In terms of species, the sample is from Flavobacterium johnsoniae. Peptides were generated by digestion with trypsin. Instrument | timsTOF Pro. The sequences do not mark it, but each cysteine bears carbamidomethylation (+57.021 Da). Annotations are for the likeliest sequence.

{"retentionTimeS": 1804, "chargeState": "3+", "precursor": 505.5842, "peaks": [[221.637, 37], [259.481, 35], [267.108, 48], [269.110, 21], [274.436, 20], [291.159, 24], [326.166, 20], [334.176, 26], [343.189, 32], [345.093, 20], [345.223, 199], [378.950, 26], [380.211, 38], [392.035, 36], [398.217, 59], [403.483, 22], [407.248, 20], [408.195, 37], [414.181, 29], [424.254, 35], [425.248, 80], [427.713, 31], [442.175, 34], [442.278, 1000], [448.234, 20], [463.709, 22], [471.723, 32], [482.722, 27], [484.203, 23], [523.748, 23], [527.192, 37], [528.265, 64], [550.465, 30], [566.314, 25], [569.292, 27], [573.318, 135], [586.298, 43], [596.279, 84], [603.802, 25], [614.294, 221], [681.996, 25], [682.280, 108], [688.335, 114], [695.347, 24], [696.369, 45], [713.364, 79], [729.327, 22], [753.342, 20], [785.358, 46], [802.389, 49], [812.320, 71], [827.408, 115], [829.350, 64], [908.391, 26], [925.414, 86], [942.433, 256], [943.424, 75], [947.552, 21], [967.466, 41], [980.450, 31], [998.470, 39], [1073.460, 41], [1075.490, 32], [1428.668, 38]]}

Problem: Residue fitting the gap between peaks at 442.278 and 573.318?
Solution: The match is methionine (M): gap 131.040, residue mass 131.040.

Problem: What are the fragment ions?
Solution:
mz,ion
345.223,y3 +LGR
442.278,y4 +P
573.318,y5 +M
688.335,y6 +D
802.389,y7 +N
398.217,b3 +IFH
614.294,b5 +ES
713.364,b6 +V
827.408,b7 +N
942.433,b8 +D
471.723,b8++
1073.460,b9 +M
425.248,y4-NH3
785.358,y7-NH3
380.211,b3-H2O
596.279,b5-H2O
695.347,b6-H2O
925.414,b8-NH3
586.298,a5
267.108,internal HE
414.181,internal FHE

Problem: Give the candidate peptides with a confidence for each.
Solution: IFHESVNDMPLGR - near certain, 99%